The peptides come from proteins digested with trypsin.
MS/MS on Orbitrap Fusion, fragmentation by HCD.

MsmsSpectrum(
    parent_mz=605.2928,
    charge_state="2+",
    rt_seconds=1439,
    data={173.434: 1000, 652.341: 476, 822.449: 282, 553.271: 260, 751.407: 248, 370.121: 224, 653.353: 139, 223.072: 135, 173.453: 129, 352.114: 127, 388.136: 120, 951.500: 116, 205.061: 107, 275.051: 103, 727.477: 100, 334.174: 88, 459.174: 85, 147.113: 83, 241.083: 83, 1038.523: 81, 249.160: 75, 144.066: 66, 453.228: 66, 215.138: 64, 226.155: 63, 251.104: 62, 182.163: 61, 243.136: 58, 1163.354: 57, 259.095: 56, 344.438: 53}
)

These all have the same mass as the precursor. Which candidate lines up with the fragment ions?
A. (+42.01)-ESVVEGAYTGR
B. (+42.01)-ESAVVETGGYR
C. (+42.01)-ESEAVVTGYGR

It is C, (+42.01)-ESEAVVTGYGR. b and y ions with a match: 3 for A, 4 for B and 9 for C.

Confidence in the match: very likely
Marked peaks: 144.07 = a1 | 241.08 = b2-H2O | 259.10 = b2 | 370.12 = b3-H2O | 388.14 = b3 | 459.17 = b4 | 553.27 = y5 | 652.34 = y6 | 751.41 = y7 | 822.45 = y8 | 951.50 = y9 | 1038.52 = y10